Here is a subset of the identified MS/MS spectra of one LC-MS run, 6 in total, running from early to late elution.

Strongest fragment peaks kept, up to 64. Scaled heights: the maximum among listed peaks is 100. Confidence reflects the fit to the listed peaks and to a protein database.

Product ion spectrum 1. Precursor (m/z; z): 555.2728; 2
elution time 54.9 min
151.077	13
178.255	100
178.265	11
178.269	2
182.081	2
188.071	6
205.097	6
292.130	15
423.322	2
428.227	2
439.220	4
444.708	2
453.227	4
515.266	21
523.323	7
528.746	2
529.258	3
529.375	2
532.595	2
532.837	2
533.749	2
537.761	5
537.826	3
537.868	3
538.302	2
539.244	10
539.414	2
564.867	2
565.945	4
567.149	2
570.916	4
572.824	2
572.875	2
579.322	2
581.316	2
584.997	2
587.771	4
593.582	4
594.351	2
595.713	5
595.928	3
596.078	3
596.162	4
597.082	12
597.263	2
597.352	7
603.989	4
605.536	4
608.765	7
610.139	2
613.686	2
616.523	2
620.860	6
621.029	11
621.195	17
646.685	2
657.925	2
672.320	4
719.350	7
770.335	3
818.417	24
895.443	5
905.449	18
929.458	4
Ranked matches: {"DVGRYQVSW": 0.99}
Error: +0.8 ppm
Bond coverage: 5 of 8
Stretches of unproven order: D1-V2, G3-R4, Y5-Q6
Matched peaks: y1 = 205.097; y2 = 292.130; y7 = 895.443; b4 = 428.227; b6 = 719.350; b7 = 818.417; b8 = 905.449; b8(2+) = 453.227; y7-H2O(2+) = 439.220

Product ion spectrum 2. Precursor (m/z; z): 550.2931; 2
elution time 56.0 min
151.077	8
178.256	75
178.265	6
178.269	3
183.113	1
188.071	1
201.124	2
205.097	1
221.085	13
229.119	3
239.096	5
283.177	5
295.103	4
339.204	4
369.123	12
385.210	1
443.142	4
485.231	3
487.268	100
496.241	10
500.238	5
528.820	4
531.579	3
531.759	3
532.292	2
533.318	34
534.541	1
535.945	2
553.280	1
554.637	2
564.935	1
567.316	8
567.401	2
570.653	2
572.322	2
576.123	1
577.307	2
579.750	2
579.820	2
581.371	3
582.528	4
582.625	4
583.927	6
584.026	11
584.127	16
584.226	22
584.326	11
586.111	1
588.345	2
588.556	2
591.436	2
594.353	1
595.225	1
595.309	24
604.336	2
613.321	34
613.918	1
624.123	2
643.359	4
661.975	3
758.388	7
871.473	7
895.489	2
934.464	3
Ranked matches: {"EVIDGVPGKW": 0.99}
Error: +0.6 ppm
Bond coverage: 5 of 9
Stretches of unproven order: E1-V2, G5-V6, P7-K9
Matched peaks: y1 = 205.097; y4 = 487.268; y6 = 643.359; y7 = 758.388; y8 = 871.473; b2 = 229.119; b6 = 613.321; b9 = 895.489; b5-H2O = 496.241; b6-H2O = 595.309; a2 = 201.124; internal PGK = 283.177; internal VIDG = 385.210

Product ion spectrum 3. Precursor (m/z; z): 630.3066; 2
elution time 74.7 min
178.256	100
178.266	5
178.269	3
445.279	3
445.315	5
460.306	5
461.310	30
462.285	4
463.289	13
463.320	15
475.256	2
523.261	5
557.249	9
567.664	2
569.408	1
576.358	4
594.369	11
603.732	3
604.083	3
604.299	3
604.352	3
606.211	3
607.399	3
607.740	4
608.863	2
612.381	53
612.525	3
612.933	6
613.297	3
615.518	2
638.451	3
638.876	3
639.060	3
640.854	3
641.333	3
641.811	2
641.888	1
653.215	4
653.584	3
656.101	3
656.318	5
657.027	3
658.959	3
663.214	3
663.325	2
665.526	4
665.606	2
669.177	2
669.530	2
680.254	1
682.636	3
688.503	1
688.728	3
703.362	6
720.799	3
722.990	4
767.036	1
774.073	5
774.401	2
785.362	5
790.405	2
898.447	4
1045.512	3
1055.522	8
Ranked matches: {"DVFLEVSQHW": 0.90}
Error: +0.3 ppm
Bond coverage: 7 of 9
Stretches of unproven order: D1-V2, Q8-H9
Matched peaks: y4 = 557.249; y5 = 656.318; y6 = 785.362; y7 = 898.447; y8 = 1045.512; y8(2+) = 523.261; b4 = 475.256; b5 = 604.299; b6 = 703.362; b7 = 790.405; b9 = 1055.522

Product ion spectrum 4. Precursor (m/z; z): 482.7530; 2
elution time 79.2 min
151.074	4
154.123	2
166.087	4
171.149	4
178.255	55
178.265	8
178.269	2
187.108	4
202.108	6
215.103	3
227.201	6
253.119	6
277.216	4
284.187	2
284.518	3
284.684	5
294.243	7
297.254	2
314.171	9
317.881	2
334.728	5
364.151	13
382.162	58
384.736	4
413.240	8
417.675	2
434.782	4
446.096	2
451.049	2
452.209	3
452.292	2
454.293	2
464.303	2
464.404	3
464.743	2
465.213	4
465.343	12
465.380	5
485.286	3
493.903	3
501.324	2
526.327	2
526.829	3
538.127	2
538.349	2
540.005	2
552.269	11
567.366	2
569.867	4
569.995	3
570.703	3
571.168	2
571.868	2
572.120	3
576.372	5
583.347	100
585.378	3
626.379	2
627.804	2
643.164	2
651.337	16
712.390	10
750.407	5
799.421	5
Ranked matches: {"DVVVGLESF": 0.99}
Error: +0.1 ppm
Bond coverage: 6 of 8
Stretches of unproven order: D1-V2, G5-L6
Matched peaks: y1 = 166.087; y2 = 253.119; y3 = 382.162; y5 = 552.269; y6 = 651.337; y7 = 750.407; b2 = 215.103; b3 = 314.171; b4 = 413.240; b6 = 583.347; b7 = 712.390; b8 = 799.421; y3-H2O = 364.151; a2 = 187.108

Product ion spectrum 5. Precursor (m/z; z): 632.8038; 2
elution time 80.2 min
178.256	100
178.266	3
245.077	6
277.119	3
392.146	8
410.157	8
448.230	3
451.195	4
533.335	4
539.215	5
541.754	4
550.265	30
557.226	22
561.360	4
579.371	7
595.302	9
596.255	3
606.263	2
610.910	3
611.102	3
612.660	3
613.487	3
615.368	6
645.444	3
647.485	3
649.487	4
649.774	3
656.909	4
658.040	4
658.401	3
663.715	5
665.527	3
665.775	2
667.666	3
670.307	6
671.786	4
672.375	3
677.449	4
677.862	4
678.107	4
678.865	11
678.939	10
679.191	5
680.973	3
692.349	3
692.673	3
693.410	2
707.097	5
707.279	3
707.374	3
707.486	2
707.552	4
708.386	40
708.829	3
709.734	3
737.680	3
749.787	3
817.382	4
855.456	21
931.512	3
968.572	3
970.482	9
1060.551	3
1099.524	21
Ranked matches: {"HVPNFIFDEF": 0.99}
Error: +0.5 ppm
Bond coverage: 6 of 9
Stretches of unproven order: H1-N4
Matched peaks: y3 = 410.157; y4 = 557.226; y5 = 670.307; y6 = 817.382; b4 = 448.230; b5 = 595.302; b6 = 708.386; b7 = 855.456; b8 = 970.482; b9 = 1099.524; b9(2+) = 550.265; y2-H2O = 277.119; y3-H2O = 392.146; y4-H2O = 539.215; b9-NH3(2+) = 541.754; internal DE = 245.077

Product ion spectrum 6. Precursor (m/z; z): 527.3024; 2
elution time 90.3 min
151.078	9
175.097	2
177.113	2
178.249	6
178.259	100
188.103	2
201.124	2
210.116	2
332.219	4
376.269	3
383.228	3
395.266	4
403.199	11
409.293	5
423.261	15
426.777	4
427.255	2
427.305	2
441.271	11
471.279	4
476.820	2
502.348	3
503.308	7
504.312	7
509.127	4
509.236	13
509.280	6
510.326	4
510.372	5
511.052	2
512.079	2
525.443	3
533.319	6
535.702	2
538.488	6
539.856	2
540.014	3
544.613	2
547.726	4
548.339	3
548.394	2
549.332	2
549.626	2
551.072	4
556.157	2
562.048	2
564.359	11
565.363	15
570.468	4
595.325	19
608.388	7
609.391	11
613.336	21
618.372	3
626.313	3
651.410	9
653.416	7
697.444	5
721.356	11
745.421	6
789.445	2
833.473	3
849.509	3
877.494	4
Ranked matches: {"EVIVPLPTW": 0.90}
Error: -0.4 ppm
Bond coverage: 3 of 8
Stretches of unproven order: E1-V4, P5-L6, P7-T8
Matched peaks: y3 = 403.199; y5 = 613.336; b4 = 441.271; b6 = 651.410; b8 = 849.509; y5-H2O = 595.325; b4-H2O = 423.261; a2 = 201.124

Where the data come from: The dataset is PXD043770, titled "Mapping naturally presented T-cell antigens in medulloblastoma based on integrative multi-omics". Taxon: Homo sapiens. Immunopeptidomics atlas of medulloblastoma: HLA class I and class II peptides were immunoprecipitated from tumors of patients and sequenced by LC-MS/MS to find tumor-associated antigens, compared against a benign immunopeptidome database and integrated with transcriptomic and epigenetic data. Each tumor gives HLA class I and, for some, class II eluates, often with repeated injections. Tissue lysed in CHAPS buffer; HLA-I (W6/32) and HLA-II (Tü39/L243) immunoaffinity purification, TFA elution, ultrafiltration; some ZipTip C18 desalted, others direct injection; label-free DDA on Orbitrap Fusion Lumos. Recorded for this sample: material: brain tumor tissue; clinical group: medulloblastoma; extract: HLA class I immunoprecipitation (W6/32). Protease digestion: not performed. Setup: Orbitrap Fusion Lumos, CID.